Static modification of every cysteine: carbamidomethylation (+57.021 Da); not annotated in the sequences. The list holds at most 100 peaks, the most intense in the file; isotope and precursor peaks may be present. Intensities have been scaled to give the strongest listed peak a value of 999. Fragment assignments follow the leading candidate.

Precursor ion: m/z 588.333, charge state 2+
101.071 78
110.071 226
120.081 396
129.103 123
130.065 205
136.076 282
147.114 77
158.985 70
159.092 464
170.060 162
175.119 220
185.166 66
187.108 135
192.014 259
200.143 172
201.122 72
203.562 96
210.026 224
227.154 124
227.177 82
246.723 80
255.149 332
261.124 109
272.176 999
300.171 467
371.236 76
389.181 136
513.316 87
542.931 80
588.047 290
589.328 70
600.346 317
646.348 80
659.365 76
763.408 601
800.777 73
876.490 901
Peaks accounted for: a2 = 272.176, y8 = 876.490, y7 = 763.408, b2 = 300.171, W immonium = 159.092, y6 = 600.346, Y immonium = 136.076, y1 = 175.119, y5 = 513.316, internal-LL = 227.177, y3 = 371.236
Best hit: WLLYSAAPVR [0.99]
PTMs: none; Molecular formula: C57H86N14O13; Theoretical neutral mass: 1174.6499 Da; Explained intensity: 54%; Bonds covered: 6 of 9; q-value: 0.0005

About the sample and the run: Digestion enzyme: trypsin. Data were collected on Orbitrap Fusion. Fragment m/z values are singly charged equivalents where a charge could be assigned, and as recorded otherwise.